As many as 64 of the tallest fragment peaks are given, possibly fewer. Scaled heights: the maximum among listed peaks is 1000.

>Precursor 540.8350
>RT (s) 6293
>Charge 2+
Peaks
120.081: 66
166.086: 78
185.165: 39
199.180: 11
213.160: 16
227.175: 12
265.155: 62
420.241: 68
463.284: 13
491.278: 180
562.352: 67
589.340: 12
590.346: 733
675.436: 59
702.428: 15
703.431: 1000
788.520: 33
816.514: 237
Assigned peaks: b4 703.43, b3 590.35, b5 816.51, b2 491.28, y1 166.09, b1 420.24, a3 562.35, Imm-F 120.08, y2 265.16, a4 675.44, int. VL-CO 185.17, a5 788.52, int. VL 213.16, a2 463.28, int. LL 227.18, int. LL-CO 199.18
Best match: [TMTpro]-DAVLLVF (prob. 99%)
Calculated mass: 1079.6551 Da; Backbone bonds with an ion: 6 of 6; Observed mass: 1079.655 Da; Residues the ladder does not order: none

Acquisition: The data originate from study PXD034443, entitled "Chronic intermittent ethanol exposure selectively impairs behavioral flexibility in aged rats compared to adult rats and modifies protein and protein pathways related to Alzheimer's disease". The biological source of the sample is Rattus norvegicus. Sample conditions: material: hippocampus; time: aged (70 weeks old at start); tmt mix: ethanol gavage and water gavage rats; fraction: 17. The digesting enzyme was trypsin. Instrument | Q Exactive HF.